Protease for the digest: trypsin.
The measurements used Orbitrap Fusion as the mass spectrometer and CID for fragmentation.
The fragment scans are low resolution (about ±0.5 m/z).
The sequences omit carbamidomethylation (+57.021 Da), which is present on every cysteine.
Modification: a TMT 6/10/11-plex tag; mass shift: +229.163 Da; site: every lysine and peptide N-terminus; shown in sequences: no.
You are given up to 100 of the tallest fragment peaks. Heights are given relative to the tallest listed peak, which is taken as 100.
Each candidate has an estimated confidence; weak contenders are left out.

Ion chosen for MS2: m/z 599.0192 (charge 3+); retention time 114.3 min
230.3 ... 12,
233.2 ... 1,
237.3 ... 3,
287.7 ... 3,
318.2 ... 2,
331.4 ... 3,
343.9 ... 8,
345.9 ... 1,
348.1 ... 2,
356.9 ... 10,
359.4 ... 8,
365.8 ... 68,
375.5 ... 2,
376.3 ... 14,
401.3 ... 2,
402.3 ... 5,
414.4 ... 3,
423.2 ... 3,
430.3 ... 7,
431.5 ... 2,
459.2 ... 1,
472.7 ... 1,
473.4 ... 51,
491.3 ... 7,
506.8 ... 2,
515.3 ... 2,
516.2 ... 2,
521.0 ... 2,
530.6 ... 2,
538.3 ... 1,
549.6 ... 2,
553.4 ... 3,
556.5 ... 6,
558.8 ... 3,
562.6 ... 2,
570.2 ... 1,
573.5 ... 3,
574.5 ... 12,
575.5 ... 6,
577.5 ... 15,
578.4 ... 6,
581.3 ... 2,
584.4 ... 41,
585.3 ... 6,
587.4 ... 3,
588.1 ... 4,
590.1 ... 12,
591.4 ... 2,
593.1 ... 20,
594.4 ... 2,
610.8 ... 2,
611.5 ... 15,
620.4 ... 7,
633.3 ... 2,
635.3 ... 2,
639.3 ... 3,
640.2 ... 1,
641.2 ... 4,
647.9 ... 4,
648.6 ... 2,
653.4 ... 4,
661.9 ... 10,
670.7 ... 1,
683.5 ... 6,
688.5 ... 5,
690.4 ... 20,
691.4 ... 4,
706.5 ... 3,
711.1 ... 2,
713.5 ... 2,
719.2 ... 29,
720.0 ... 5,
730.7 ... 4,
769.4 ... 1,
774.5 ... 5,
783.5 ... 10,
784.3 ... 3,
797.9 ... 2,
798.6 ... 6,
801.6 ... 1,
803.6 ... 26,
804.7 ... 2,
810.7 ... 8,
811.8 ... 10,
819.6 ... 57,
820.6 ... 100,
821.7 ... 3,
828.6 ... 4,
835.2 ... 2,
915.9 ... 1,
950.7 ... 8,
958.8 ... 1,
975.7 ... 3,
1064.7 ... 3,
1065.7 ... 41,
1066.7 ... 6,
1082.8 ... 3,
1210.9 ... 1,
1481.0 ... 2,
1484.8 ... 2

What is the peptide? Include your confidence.
EAFLLFDRTPK (confidence 0.99)

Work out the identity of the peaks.
365.8 -> y(4)++, 473.4 -> y(2), 1065.7 -> b(7), 719.2 -> y(10)++, 803.6 -> b(5), 690.4 -> b(4), 593.1 -> parent-H2O+++, 611.5 -> b(8)++, 577.5 -> b(3), 376.3 -> y(1), 574.5 -> y(3), 661.9 -> b(9)++, 359.4 -> b(1) or y(1)-NH3, 950.7 -> b(6), 430.3 -> b(2), 683.5 -> y(9)++, 578.4 -> b(3) iso1, 1066.7 -> b(7) iso1, 556.5 -> y(3)-H2O, 575.5 -> y(3) iso1, 691.4 -> b(4) iso1, 730.7 -> y(4), 423.2 -> y(5)++, 553.4 -> y(7)++, 331.4 -> a(1), 237.3 -> y(2)++, 804.7 -> b(5) iso1, 431.5 -> b(2) iso1

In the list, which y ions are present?
y1, y2, y3, y4, y5, y7, y9 and y10.

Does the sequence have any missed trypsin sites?
Yes, 1; the enzyme did not cut after R8.